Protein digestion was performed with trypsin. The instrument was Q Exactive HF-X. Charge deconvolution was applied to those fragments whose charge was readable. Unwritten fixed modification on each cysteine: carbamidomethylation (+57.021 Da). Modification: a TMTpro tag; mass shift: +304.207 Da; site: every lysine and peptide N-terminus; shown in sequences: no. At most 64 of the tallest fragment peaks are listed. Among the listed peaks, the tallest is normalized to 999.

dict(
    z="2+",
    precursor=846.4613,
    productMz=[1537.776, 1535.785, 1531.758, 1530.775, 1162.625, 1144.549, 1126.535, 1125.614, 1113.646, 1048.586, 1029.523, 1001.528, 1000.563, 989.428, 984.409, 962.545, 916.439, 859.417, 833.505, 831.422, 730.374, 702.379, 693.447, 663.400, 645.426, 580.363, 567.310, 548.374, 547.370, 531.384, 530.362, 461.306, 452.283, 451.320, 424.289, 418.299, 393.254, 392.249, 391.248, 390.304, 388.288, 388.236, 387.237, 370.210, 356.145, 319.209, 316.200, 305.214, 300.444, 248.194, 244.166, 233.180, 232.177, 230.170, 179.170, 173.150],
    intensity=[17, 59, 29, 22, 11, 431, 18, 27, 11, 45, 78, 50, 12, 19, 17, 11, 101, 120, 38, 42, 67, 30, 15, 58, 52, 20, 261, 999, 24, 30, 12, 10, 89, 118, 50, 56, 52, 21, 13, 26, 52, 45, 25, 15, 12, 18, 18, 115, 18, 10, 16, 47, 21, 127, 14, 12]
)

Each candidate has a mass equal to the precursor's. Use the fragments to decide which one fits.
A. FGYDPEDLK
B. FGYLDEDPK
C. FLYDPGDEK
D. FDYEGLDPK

D

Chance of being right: 99%
Fragment ions: 548.37 -> y2, 1144.55 -> b7, 567.31 -> b2, 859.42 -> b4, 451.32 -> y1, 305.21 -> whole tag, 916.44 -> b5, 452.28 -> b1, 1029.52 -> b6, 730.37 -> b3, 663.40 -> y3, 1001.53 -> a6, 424.29 -> a1, 831.42 -> a4, 833.51 -> y5, 702.38 -> a3, 1125.61 -> y7, 1126.54 -> b7-H2O, 530.36 -> y2-H2O, 962.55 -> y6